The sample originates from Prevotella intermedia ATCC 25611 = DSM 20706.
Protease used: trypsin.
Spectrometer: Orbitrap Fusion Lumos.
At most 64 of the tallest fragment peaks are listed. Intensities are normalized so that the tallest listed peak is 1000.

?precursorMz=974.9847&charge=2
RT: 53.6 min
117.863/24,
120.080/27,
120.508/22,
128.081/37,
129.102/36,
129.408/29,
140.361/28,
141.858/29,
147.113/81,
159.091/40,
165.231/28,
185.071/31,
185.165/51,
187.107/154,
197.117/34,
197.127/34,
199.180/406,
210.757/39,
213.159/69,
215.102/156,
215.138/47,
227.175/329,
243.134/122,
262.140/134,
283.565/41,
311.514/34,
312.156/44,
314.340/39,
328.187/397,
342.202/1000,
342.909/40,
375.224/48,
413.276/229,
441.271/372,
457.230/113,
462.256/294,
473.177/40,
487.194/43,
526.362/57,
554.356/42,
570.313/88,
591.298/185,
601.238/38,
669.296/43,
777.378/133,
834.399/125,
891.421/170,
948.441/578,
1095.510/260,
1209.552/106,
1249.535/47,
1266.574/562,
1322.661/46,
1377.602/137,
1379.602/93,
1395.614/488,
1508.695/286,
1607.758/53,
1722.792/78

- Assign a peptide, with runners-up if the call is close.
  IIDVLEGNFGGGWESLDK, probability 0.99

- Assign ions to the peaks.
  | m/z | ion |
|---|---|
| 120.08 | immonium F |
| 129.10 | y1-H2O |
| 147.11 | y1 |
| 159.09 | immonium W |
| 185.17 | internal VL-CO |
| 187.11 | internal DV-CO |
| 199.18 | a2 |
| 213.16 | internal VL |
| 215.10 | internal DV |
| 215.14 | internal LE-CO |
| 227.18 | b2 |
| 243.13 | internal LE |
| 262.14 | y2 |
| 328.19 | internal IDV |
| 342.20 | b3 |
| 375.22 | y3 |
| 413.28 | a4 |
| 441.27 | b4 |
| 457.23 | internal DVLE |
| 462.26 | y4 |
| 526.36 | a5 |
| 554.36 | b5 |
| 591.30 | y5 |
| 777.38 | y6 |
| 834.40 | y7 |
| 891.42 | y8 |
| 948.44 | y9 |
| 1095.51 | y10 |
| 1209.55 | y11 |
| 1266.57 | y12 |
| 1377.60 | y13-H2O |
| 1395.61 | y13 |
| 1508.70 | y14 |
| 1607.76 | y15 |
| 1722.79 | y16 |